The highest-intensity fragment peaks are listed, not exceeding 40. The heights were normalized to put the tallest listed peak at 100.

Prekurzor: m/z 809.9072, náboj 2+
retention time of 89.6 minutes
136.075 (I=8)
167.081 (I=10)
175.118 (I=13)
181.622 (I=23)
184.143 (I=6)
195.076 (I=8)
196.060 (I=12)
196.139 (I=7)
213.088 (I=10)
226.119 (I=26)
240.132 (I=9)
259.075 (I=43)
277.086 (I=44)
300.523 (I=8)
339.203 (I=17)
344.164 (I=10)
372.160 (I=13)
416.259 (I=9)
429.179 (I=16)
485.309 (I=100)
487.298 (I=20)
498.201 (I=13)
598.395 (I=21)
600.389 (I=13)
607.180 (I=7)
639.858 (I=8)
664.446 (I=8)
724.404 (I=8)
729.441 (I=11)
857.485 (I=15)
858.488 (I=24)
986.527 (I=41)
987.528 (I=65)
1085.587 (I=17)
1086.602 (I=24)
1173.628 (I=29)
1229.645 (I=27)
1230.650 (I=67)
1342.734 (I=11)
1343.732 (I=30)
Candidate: EM(+15.99)IGSVEEQLAQLR
Certainty: confident
Modifications: oxidation on M2; Theoretical neutral mass: 1617.8032 Da; Matched intensity: 34%; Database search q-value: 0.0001; Source protein: Keratin, type I cytoskeletal 14 (KRT14, P02533); Taxon: Homo sapiens; Observed mass: 1617.800 Da; Specificity: one end was not made by the enzyme
Ions assigned: 175.118 [y1+] | 213.088 [b2-CH4SO+] | 259.075 [b2-H2O+] | 277.086 [b2+] | 372.160 [b3-H2O+] | 416.259 [y3+] | 429.179 [b4-H2O+] | 487.298 [y4+] | 600.389 [y5+] | 857.485 [y7+] | 986.527 [y8+] | 1085.587 [y9+] | 1229.645 [y11+] | 1342.734 [y12+]

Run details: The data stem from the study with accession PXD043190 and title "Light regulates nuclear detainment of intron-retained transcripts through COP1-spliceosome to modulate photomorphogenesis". Species sampled: Arabidopsis thaliana. The sample: genotype: DCS1 overexpression (YFP tag); treatment: immunoprecipitation bait DCS1 (YFP tag). Proteins were proteolysed with trypsin. The instrument in this experiment was Orbitrap Fusion; ions were fragmented by HCD.